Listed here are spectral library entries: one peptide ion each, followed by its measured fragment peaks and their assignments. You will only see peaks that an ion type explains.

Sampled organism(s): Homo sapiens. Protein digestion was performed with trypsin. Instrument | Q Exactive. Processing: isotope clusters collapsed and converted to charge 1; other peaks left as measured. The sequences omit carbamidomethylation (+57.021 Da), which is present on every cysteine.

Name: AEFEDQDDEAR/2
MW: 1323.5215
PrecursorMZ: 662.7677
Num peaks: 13
101.072 7 immonium Q
102.056 24 immonium E
120.081 100 immonium F
158.093 8 y1-17
173.093 45 a2
175.120 54 y1
201.088 53 b2
246.156 21 y2
375.199 9 y3
490.226 14 y4
733.307 36 y6
848.334 42 y7
977.373 31 y8
Confidence: firm, 99%

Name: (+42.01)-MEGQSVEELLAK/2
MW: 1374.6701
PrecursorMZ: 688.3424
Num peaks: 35
101.071 28 immonium Q
102.055 81 immonium E
104.053 42 immonium M
129.103 64 y1-18
130.087 36 y1-17
146.064 85 a1
147.113 65 y1
169.061 42 int(EG-18)
174.059 100 b1
186.088 42 int(GQ)
187.072 16 int(EG)
198.088 10 int(QS-18)
200.140 15 y2-18
201.124 11 y2-17
216.098 9 int(QS)
218.150 66 y2
243.134 10 int(EL)
259.093 18 int(EE)
297.120 55 int(EGQ-18)
303.101 39 b2
315.131 21 int(EGQ)
331.235 41 y3
354.168 14 int(EEL-18)
360.122 17 b3
372.178 24 int(EEL)
444.318 29 y4
445.193 11 int(SVEE)
557.202 18 b5-18
573.361 21 y5
684.394 12 y6-18
702.404 65 y6
801.471 31 y7
888.504 58 y8
998.552 10 y9-18
1073.585 16 y10
Confidence: firm, 99%

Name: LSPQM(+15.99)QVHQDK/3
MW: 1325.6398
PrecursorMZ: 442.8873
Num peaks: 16
101.072 7 immonium Q
110.072 19 immonium H
129.103 100 y1-18
130.087 35 y1-17
147.113 43 y1
173.129 25 a2
201.124 17 b2
244.129 11 y2-18
262.140 5 y2
372.187 5 y3-18
373.170 4 y3-17
737.354 4 y6-17
837.425 6 y7-64
1029.480 4 y8
1062.533 6 y9-64
1126.532 22 y9
Confidence: firm, 98%